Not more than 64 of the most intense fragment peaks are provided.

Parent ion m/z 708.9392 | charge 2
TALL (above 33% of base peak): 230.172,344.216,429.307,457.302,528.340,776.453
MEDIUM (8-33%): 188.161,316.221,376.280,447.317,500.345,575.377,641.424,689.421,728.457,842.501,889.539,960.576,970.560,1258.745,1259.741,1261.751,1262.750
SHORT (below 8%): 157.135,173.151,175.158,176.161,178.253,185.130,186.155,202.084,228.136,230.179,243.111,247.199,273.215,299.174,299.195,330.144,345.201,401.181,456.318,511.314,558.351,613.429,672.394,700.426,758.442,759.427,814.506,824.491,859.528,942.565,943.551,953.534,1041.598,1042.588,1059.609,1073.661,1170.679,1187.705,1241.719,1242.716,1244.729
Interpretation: [+229.1629]-NIAISNQAK[+229.1629]
Assignment confidence: 99%
Elemental formula: C56[13C]8H111N15[15N]2O18
Precursor mass error: +9.6 ppm
Bonds covered: 8 of 8
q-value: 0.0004
Protein match: DUF2178 domain-containing protein (Dhaf_0095, B8FY59)
Species: Desulfitobacterium hafniense
Precursor neutral mass: 1415.864 Da
Order not shown by the fragments: none
Interpreted peaks:
mz,ion
376.280,y1
447.317,y2
575.377,y3
689.421,y4
776.453,y5
889.539,y6
960.576,y7
1073.661,y8
344.216,b1
457.302,b2
528.340,b3
641.424,b4
728.457,b5
842.501,b6
970.560,b7
1041.598,b8
558.351,y3-NH3
672.394,y4-NH3
758.442,y5-H2O
759.427,y5-NH3
942.565,y7-H2O
943.551,y7-NH3
511.314,b3-NH3
824.491,b6-H2O
953.534,b7-NH3
316.221,a1
429.307,a2
500.345,a3
613.429,a4
814.506,a6
700.426,precursor-NH3++
157.135,int(IA-CO)
185.130,int(IA)
202.084,int(SN)
243.111,int(NQ)
330.144,int(SNQ)
401.181,int(SNQA)
230.172,intact tag

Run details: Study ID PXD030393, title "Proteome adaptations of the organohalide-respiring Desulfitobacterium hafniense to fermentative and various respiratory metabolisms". Taxonomy: Desulfitobacterium hafniense DCB-2. The sample: strain: DCB-2; material: cells; extract: OFF-Gel peptide fraction; fraction: 12. enzyme=trypsin. Fragmentation: HCD; instrument: Orbitrap Fusion Lumos.